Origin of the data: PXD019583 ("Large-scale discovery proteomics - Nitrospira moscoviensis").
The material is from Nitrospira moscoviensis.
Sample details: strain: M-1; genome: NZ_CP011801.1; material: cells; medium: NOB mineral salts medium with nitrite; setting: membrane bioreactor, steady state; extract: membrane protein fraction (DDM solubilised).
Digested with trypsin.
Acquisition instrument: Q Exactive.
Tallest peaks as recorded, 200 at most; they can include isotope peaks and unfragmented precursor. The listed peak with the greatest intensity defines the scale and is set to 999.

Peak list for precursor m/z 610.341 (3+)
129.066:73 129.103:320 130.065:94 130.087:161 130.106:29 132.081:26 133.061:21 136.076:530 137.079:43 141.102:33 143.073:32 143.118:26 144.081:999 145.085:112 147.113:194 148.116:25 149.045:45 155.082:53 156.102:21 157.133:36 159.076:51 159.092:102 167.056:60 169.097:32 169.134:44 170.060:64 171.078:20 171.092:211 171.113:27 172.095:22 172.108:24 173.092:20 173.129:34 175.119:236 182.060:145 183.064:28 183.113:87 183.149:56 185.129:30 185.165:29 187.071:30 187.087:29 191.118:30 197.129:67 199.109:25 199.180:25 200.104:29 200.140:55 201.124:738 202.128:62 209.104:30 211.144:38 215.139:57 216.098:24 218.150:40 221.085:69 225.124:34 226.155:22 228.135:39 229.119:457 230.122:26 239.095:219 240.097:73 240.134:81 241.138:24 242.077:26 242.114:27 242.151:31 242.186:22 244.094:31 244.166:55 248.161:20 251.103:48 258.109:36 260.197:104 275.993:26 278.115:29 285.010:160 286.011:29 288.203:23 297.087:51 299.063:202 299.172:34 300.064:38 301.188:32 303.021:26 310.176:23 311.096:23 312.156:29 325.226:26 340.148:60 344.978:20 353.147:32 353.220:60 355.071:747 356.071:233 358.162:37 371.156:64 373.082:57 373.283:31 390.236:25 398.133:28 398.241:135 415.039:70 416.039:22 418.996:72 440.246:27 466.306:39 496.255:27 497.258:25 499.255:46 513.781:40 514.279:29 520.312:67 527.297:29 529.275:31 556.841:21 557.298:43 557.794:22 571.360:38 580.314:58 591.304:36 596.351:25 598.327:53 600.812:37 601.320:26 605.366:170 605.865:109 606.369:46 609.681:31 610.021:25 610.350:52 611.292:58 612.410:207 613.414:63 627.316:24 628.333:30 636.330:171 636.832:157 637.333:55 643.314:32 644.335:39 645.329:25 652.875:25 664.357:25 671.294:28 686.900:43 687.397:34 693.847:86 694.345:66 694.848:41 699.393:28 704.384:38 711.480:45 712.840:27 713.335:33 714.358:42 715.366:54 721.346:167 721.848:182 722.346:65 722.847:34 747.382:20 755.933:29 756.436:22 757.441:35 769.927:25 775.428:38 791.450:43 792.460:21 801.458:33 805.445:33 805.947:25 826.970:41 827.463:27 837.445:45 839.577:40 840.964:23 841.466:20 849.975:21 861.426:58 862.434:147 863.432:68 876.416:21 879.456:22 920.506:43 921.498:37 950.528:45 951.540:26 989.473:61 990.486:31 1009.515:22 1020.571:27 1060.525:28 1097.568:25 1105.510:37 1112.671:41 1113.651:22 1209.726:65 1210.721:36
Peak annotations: y1 at 147.113, y2 at 260.197, y3 at 373.283, y6 at 612.410, y7 at 711.480, y8 at 839.577, y11 at 1112.671, y11^2+ at 556.841, y12 at 1209.726, y12^2+ at 605.366, y13^2+ at 686.900, b2 at 229.119, y1-H2O at 129.103, y1-NH3 at 130.087, y2-H2O at 242.186, a2 at 201.124, PAA internal at 240.134, PGS internal at 242.114, KVP internal at 325.226, PAAL internal at 353.220, ELD internal at 358.162, PGSE internal at 371.156, PAALL internal at 466.306, PGSEK internal at 499.255, Y immonium at 136.076, y1-H2O isotope at 130.106, Y immonium isotope at 137.079, y1 isotope at 148.116, a2 isotope at 202.128, b2 isotope at 230.122, PAA internal isotope at 241.138, y12^2+ isotope at 605.865, y12^2+ 2nd isotope at 606.369, y6 isotope at 613.414, y13^2+ isotope at 687.397, y12 isotope at 1210.721
Best match: VELDYPGSEKVPAALLK (99%)
Theoretical neutral mass: 1827.9982 Da; Share of listed intensity explained: 29%; Protein: Putative Tol-Pal system protein YbgF (Modular protein) (NITMOv2_3694, A0A0K2GGL8); Taxon: Nitrospira moscoviensis; Residues whose order the peaks leave open: V1-E2, L3-D4, G7-E9, P12-A14